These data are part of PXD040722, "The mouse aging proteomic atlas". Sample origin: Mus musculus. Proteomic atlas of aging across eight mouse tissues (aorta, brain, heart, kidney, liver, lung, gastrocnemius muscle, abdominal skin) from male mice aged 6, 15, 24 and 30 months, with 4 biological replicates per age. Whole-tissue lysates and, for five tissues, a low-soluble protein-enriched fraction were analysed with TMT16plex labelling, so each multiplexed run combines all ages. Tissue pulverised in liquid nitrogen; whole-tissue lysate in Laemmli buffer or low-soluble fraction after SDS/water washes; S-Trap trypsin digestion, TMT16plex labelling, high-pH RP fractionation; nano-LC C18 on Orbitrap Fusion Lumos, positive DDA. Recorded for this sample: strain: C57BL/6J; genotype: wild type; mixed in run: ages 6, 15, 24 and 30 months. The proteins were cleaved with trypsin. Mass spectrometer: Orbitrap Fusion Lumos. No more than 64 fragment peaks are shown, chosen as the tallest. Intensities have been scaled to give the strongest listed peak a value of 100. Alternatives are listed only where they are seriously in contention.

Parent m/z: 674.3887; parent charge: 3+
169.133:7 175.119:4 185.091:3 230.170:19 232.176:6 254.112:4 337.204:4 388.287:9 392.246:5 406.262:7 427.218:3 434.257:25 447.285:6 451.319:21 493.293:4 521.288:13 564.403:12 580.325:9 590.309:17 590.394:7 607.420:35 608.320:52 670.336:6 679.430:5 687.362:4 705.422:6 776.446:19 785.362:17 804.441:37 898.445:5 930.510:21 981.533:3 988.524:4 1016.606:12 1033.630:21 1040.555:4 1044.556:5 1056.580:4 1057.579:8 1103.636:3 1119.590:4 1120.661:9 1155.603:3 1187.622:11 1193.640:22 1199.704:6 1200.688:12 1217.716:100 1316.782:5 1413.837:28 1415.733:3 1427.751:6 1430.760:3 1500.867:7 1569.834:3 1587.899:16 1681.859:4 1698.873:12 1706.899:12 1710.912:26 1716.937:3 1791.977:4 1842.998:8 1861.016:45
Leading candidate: [TMTpro]-ESSPVPSPTLDRK[TMTpro]
Match probability: 99%
Modifications: a TMTpro tag on the N-terminus and a TMTpro tag on K13
Elemental formula: C76[13C]14H151N19[15N]4O28
Precursor error: -0.4 ppm
Explained intensity: 60%
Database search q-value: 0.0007
Protein match: Spectrin beta chain, non-erythrocytic 1 (Sptbn1, Q62261)
Residues: 2162-2174
Protein's organism: Mus musculus
Measured neutral mass: 2020.144 Da
Stretches of unproven order: P8-D11
Explained peaks:
169.133 7 unknown
175.119 4 unknown
185.091 3 int SP
230.170 19 unknown
232.176 6 unknown
254.112 4 unknown
337.204 4 unknown
388.287 9 unknown
392.246 5 unknown
406.262 7 a1
427.218 3 int PTLD
434.257 25 b1
447.285 6 unknown
451.319 21 y1
493.293 4 a2
521.288 13 b2
564.403 12 unknown
580.325 9 a3
590.309 17 b3-H2O
590.394 7 y2-NH3
607.420 35 y2
608.320 52 b3
670.336 6 unknown
679.430 5 unknown
687.362 4 b4-H2O
705.422 6 y3-NH3
776.446 19 a5
785.362 17 unknown
804.441 37 b5
898.445 5 unknown
930.510 21 unknown
981.533 3 unknown
988.524 4 b7
1016.606 12 y6-NH3
1033.630 21 y6
1040.555 4 unknown
1044.556 5 unknown
1056.580 4 unknown
1057.579 8 unknown
1103.636 3 y7-NH3
1119.590 4 unknown
1120.661 9 y7
1155.603 3 unknown
1187.622 11 unknown
1193.640 22 unknown
1199.704 6 y8-H2O
1200.688 12 y8-NH3
1217.716 100 y8
1316.782 5 y9
1413.837 28 y10
1415.733 3 unknown
1427.751 6 unknown
1430.760 3 unknown
1500.867 7 y11
1569.834 3 unknown
1587.899 16 y12
1681.859 4 unknown
1698.873 12 unknown
1706.899 12 unknown
1710.912 26 unknown
1716.937 3 unknown
1791.977 4 unknown
1842.998 8 unknown
1861.016 45 unknown